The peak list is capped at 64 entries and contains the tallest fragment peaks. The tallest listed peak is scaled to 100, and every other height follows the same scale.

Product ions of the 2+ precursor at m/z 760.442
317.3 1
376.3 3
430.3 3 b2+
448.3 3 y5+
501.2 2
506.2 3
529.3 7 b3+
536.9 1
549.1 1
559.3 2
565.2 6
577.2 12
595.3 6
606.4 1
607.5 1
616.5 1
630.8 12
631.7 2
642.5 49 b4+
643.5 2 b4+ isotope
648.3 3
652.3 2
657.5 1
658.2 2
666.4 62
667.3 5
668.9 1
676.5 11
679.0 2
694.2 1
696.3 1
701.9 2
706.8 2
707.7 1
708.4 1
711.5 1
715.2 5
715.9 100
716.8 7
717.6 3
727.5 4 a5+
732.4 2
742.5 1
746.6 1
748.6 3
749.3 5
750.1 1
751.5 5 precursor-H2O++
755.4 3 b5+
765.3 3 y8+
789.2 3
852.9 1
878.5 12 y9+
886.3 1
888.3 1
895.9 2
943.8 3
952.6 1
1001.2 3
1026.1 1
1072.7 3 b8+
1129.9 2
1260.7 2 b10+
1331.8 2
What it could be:
1. [TMT6plex]-SLVIIPGYGMAVA, probability 99%
Mods: a TMT 6/10/11-plex tag on the N-terminus
Elemental formula: C68[13C]4H119N14[15N]O18S
Cleavages seen: 6 of 12
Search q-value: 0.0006
Observed mass: 1518.869 Da
Residues the ladder does not order: S1-L2, P6-Y8, G9-M10, A11-A13

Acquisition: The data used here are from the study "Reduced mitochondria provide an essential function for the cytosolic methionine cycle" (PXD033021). The sample was sourced from Paratrimastix pyriformis. Conditions of this sample: material: cells; tmt channels: differential centrifugation subcellular fractions (LOPIT). Digestion enzyme: trypsin. Mass spectrometer Orbitrap Fusion, fragmentation CID. Fragment tolerance: 0.5 m/z.